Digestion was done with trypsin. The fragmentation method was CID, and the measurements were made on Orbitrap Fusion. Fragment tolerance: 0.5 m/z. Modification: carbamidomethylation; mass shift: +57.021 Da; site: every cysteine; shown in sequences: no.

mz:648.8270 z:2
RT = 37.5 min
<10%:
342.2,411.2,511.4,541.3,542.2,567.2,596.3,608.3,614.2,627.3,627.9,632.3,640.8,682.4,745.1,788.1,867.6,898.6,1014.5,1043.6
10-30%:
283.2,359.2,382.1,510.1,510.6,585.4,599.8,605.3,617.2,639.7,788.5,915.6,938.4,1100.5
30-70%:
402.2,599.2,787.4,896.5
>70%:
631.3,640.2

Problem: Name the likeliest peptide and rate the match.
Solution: VPGQQPSEDLAR - secure

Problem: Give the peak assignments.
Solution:
640.2 → precursor-H2O++
787.4 → y7
599.2 → y11++
359.2 → y3
585.4 → y5-H2O
915.6 → y8
510.1 → b5
938.4 → b9
382.1 → b4
1100.5 → y10
342.2 → y3-NH3
1043.6 → y9

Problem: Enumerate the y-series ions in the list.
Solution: y3, y7, y8, y9, y10 and y11.

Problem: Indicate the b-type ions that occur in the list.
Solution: b4, b5 and b9.

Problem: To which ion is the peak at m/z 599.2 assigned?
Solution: Peak at m/z 599.2, assigned y11++: the last 11 residues (PGQQPSEDLAR), charge 2+.

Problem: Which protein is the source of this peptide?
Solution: Acyl-coenzyme A oxidase (AB1Y20_013110, A0AB34IKQ2), residues 9 to 20.